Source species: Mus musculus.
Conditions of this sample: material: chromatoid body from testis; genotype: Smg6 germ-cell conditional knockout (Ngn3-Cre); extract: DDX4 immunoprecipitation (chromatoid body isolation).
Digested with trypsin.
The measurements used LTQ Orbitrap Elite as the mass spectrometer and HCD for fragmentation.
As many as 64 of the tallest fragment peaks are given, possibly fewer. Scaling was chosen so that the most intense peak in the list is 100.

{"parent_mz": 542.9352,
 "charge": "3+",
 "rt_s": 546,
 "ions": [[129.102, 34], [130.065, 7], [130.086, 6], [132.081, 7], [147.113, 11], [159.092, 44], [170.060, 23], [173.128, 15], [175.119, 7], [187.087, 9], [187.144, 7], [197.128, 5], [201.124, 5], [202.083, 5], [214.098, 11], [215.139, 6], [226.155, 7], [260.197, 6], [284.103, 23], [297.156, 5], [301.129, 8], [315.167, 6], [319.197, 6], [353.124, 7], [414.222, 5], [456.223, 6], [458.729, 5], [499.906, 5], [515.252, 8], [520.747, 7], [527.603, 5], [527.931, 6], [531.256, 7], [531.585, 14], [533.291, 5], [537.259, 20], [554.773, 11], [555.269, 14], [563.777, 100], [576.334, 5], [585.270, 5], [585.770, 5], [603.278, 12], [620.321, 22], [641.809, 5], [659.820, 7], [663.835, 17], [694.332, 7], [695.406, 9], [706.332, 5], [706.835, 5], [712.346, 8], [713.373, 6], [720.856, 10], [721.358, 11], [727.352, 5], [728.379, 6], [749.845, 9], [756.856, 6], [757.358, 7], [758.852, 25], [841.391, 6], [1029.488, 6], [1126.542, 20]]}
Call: WNSLPSDNHKETAK
Match probability: 0.99
Mods: none
Formula: C70H107N21O24
Share of listed intensity explained: 57%
Organism: Mus musculus
Residues whose order the peaks leave open: S6-D7, N8-H9, K10-E11, T12-A13
Peak annotations: y1-H2O+ at 129.102; y1-NH3+ at 130.086; y1+ at 147.113; immonium W at 159.092; y2-NH3+ at 201.124; int NS at 202.083; b2-NH3+ at 284.103; int NSL-H2O at 297.156; b2+ at 301.129; int NSL at 315.167; y3+ at 319.197; y7++ at 414.222; y9++ at 515.252; precursor-NH3+++ at 537.259; y10-H2O++ at 554.773; y10-NH3++ at 555.269; y10++ at 563.777; y5+ at 576.334; y11++ at 620.321; y12++ at 663.835; y13-NH3++ at 712.346; y13++ at 720.856; y13++ iso1 at 721.358; y9+ at 1029.488; y10+ at 1126.542